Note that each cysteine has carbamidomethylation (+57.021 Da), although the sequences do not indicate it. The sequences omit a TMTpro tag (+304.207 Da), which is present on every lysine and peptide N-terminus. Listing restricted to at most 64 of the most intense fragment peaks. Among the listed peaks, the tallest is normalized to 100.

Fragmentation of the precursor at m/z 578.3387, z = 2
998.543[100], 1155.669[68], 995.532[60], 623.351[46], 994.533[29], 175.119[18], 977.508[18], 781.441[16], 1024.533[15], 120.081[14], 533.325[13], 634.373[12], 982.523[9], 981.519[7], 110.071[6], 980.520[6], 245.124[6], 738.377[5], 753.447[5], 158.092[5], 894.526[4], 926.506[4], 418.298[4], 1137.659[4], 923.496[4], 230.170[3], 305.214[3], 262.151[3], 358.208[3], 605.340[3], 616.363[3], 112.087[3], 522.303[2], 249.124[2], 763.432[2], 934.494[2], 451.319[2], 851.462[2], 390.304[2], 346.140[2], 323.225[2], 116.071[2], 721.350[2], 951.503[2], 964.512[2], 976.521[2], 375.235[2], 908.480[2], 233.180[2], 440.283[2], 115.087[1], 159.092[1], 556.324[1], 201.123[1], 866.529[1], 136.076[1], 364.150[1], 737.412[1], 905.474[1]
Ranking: {"LDTFLSR": 0.99}
Formula: C46[13C]7H87N11[15N]2O15 | Precursor mass error: +0.7 ppm | Share of listed intensity explained: 45% | Source protein: inositol-1,4-bisphosphate 1-phosphatase (Inpp1, A0ABK0LV86) | Protein's organism: Rattus norvegicus | Precursor neutral mass: 1154.663 Da | Stretches of unproven order: none
Assignments:
112.087  immonium R-NH3
120.081  immonium F
158.092  y1-NH3
175.119  y1
245.124  y2-NH3
262.151  y2
305.214  cleaved tag
346.140  internal DTF-H2O
358.208  y3-NH3
364.150  internal DTF
375.235  y3
390.304  a1
418.298  b1
522.303  y4
533.325  b2
605.340  y5-H2O
616.363  b3-H2O
623.351  y5
634.373  b3
721.350  y6-NH3
738.377  y6
753.447  a4
763.432  b4-H2O
781.441  b4
866.529  a5
894.526  b5
1155.669  parent

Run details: The sample originates from Rattus norvegicus. Peptides were produced with trypsin as the protease. The mass spectrometer was Q Exactive HF.